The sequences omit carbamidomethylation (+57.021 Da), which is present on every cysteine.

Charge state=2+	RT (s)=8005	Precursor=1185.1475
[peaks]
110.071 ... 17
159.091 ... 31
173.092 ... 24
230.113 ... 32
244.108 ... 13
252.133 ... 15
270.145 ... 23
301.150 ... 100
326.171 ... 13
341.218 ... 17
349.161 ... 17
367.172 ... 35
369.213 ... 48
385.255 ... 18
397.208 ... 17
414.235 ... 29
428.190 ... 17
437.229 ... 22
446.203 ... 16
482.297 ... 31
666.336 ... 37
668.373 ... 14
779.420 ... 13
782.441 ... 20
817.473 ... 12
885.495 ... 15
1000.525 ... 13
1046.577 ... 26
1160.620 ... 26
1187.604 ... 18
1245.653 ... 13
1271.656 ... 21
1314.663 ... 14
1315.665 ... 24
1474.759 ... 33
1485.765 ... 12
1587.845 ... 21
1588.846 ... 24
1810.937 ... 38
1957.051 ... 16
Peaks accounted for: 301.150 = b3; 369.213 = int. PTAV; 666.336 = y5; 367.172 = y3; 1474.759 = y12; 230.113 = y2; 159.091 = imm W; 482.297 = int. PTAVL; 414.235 = b4; 1046.577 = y9; 1160.620 = y10; 173.092 = b2; 1588.846 = y13 isotope; 270.145 = int. PTA; 437.229 = int. WIH; 1271.656 = y11-NH3; 1587.845 = y13; 782.441 = b8; 110.071 = imm H; 349.161 = y3-H2O; 397.208 = b4-NH3; 252.133 = int. PTA-H2O; 668.373 = int. PTAVLW; 779.420 = y6
Potential peptides:
1. TAQLPTAVLWQNGPLLWIHPN (0.99)
Modifications: none; Molecular formula: C112H169N29O28; Monoisotopic mass: 2368.2692 Da; Precursor mass error: +4.8 ppm; Matched intensity: 71%; Precursor neutral mass: 2368.280 Da; Order not shown by the fragments: T1-A2, P5-V8, W10-Q11, G13-L15, W17-I18, P20-N21

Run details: Taxon: Mus musculus. FASP digestion (TCEP reduction, iodoacetamide alkylation, trypsin/LysC), C18 StageTip desalting; nanoLC on 50 cm C18 column, 150 min gradient, Orbitrap Exploris 480, data-dependent HCD acquisition, label-free quantification. The peptides come from proteins digested with trypsin. Fragment spectra were generated by HCD and measured on Orbitrap Exploris 480.